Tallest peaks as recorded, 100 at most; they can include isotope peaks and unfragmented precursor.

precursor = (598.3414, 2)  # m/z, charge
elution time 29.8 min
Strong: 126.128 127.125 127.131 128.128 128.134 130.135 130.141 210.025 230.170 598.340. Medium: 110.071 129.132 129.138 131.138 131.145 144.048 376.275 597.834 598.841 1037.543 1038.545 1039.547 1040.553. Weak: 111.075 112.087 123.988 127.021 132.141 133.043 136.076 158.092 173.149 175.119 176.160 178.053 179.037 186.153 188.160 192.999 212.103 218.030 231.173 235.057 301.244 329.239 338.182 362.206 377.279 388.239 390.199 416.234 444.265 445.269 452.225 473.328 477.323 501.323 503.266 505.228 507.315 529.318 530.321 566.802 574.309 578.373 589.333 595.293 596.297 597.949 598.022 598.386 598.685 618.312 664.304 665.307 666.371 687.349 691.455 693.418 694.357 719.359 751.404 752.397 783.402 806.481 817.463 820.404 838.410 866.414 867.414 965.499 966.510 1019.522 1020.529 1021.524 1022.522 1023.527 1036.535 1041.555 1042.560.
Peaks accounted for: 376.275: y1+, 693.418: y4+, 388.239: b2+, 503.266: b3+, 820.404: b6+, 589.333: precursor-H2O++, 598.340: precursor++, 230.170: intact tag, 126.128: reporter, 127.125: reporter, 127.131: reporter, 128.128: reporter, 128.134: reporter, 129.132: reporter, 129.138: reporter, 130.135: reporter, 130.141: reporter, 131.138: reporter, 131.145: reporter, 132.141: reporter iso1, 231.173: intact tag iso1, 377.279: y1+ iso1, 598.841: precursor++ iso1
Call: [TMT6plex]-SADSMVK[TMT6plex]
Chance of being right: 90%
PTMs: a TMT 6/10/11-plex tag on the N-terminus and a TMT 6/10/11-plex tag on K7; Chemical formula: C45[13C]8H92N10[15N]2O16S; Bond coverage: 3 of 6; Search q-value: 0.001

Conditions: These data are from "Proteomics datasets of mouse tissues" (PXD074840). Source organism: Mus musculus. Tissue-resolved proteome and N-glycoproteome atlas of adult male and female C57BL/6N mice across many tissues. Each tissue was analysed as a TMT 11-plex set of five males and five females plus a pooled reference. Experimental condition: strain: C57BL/6N; sex: male and female mixed in TMT set. Cleaved with trypsin. Run on Orbitrap Exploris 240, fragmented with HCD.